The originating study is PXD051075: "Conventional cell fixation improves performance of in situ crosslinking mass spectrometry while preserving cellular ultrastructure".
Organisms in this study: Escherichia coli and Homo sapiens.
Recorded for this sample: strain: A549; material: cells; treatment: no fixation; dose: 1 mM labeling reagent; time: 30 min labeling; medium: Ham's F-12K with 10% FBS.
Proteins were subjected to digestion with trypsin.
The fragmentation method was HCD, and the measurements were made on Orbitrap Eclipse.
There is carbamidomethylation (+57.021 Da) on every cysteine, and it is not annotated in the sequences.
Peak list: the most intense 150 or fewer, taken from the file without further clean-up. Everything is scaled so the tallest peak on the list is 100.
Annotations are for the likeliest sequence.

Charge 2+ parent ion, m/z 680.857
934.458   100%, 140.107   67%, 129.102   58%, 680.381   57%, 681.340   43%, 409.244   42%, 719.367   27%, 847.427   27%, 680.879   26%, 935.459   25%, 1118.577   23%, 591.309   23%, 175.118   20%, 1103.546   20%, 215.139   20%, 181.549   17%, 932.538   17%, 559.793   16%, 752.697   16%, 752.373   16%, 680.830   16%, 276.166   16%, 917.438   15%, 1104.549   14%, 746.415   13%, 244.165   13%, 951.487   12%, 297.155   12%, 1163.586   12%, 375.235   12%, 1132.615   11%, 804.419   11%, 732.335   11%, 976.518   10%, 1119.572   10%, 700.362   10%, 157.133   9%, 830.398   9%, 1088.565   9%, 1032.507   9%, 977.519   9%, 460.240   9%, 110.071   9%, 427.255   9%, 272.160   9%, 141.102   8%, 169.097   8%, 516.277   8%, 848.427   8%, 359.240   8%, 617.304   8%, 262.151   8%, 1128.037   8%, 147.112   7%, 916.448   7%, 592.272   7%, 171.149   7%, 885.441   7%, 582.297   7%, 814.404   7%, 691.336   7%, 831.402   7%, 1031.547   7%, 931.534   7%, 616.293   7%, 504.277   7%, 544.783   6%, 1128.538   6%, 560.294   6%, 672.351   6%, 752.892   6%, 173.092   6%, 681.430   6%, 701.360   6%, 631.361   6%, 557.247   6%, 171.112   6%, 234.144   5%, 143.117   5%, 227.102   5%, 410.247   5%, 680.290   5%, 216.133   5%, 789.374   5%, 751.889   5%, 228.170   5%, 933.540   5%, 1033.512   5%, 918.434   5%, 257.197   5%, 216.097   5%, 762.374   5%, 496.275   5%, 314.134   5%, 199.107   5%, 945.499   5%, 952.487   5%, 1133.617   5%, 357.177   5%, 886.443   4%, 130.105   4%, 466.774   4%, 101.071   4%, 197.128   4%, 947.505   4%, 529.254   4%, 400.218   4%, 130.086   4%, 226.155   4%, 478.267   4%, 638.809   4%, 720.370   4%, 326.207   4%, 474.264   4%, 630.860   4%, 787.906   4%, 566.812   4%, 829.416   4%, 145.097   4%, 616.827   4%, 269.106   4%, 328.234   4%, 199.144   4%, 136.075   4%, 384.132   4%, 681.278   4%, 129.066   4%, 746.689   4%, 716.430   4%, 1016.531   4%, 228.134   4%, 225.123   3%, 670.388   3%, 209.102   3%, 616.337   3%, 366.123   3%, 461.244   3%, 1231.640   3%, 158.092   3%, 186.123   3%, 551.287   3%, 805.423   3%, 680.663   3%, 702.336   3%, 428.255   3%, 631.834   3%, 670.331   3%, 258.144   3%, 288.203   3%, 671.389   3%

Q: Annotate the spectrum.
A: 175.118 [y(1) +R], 276.166 [y(2) +T], 375.235 [y(3) +V], 504.277 [y(4) +E], 591.309 [y(5) +S], 719.367 [y(6) +Q], 847.427 [y(7) +Q], 934.458 [y(8) +S], 1118.577 [y(9) +K(+56.03)], 559.793 [y(9)²⁺], 616.337 [y(10)²⁺ +I], 427.255 [b(3) +EIK(+56.03)], 158.092 [y(1)-NH3], 702.336 [y(6)-NH3], 829.416 [y(7)-H2O], 830.398 [y(7)-NH3], 916.448 [y(8)-H2O], 917.438 [y(8)-NH3], 225.123 [b(2)-H2O], 409.244 [b(3)-H2O], 496.275 [b(4)-H2O], 215.139 [a(2)], 400.218 [int K(+56.03)SQ], 101.071 [immonium Q], 410.247 [b(3)-H2O 13C], 428.255 [b(3) 13C], 560.294 [y(9)²⁺ 13C], 720.370 [y(6) 13C], 831.402 [y(7)-NH3 13C], 848.427 [y(7) 13C], 918.434 [y(8)-NH3 13C], 935.459 [y(8) 13C], 1119.572 [y(9) 13C]

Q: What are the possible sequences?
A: EIK(+56.03)SQQSEVTR
Certainty: 0.90